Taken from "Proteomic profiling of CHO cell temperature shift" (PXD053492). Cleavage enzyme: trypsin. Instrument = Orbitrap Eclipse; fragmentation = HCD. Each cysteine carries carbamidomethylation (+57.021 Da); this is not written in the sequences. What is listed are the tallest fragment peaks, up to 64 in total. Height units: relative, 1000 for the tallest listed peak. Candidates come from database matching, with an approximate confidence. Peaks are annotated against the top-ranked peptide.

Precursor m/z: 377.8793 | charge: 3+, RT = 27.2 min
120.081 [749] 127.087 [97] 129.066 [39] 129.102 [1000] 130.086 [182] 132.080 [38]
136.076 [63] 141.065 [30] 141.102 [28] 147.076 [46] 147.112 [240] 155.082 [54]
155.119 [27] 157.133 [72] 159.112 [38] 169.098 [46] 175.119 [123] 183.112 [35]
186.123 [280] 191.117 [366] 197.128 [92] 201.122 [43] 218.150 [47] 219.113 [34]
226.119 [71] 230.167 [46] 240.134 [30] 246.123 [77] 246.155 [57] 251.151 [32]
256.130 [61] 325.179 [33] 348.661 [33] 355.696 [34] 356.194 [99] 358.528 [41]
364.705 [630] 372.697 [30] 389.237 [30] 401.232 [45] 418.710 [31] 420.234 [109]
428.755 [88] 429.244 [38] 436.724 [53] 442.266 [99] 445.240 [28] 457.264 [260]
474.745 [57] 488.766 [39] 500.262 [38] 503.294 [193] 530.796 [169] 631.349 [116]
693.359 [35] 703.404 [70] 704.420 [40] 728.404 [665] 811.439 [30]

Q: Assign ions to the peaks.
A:
175.119: y1
246.155: y2
503.294: y5
631.349: y6
728.404: y7
364.705: y7++
428.755: y8++
457.264: y9++
530.796: y10++
219.113: b2
429.244: y4-NH3
355.696: y7-H2O++
356.194: y7-NH3++
420.234: y8-NH3++
191.117: a2
183.112: TV-H2O internal
186.123: GK internal
201.122: TV internal
226.119: PQ internal
120.081: immonium F

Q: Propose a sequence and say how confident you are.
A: AFGKPQGTVAR
ID confidence: 99%